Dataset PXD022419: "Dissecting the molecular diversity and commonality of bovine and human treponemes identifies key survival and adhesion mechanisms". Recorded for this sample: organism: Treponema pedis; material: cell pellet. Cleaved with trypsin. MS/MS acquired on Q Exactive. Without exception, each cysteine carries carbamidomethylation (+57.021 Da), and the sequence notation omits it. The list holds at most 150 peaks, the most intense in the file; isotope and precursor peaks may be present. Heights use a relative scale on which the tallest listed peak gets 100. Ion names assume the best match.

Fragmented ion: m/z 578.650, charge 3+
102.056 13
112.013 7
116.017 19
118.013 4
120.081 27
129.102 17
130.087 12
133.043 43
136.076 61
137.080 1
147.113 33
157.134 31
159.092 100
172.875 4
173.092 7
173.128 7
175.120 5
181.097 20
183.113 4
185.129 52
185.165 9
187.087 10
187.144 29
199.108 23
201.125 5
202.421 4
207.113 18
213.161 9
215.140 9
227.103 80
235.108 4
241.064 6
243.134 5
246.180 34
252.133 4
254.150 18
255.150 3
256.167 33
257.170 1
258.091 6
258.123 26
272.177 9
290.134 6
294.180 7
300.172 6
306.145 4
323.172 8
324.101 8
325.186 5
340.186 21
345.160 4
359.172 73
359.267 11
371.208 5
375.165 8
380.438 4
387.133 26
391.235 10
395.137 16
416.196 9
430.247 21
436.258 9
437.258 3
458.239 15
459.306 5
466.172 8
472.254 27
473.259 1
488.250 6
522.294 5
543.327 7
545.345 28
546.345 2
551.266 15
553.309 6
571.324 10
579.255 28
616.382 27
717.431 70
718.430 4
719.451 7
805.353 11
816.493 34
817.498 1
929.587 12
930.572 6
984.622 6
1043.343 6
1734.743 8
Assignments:
y1 147.113
y2 246.180
y3 359.267
y4 545.345
y5 616.382
y6 717.431
y7 816.493
y8 929.587
b2 185.129
b3 256.167
b7 805.353
y1-H2O 129.102
y1-NH3 130.087
a2 157.134
internal AAY 306.145
internal PEL 340.186
internal TAW 359.172
internal AWI 371.208
internal CPE 387.133
internal AYC 395.137
internal VTAW 458.239
internal TAWI 472.254
imm E 102.056
imm C(cam) 133.043
imm Y 136.076
imm W 159.092
imm Y 13C 137.080
b3 13C 257.170
internal TAWI 13C 473.259
y4 13C 546.345
y6 13C 718.430
y7 13C 817.498
Candidate: IAAYCPELVTAWIVK 0.99
Theoretical neutral mass: 1732.9222 Da | Backbone bonds with an ion: 10 of 14 | Source protein: Lipoprotein (TPE_0459, S5ZSA3) | Order taken from the database: I1-A2, Y4-E7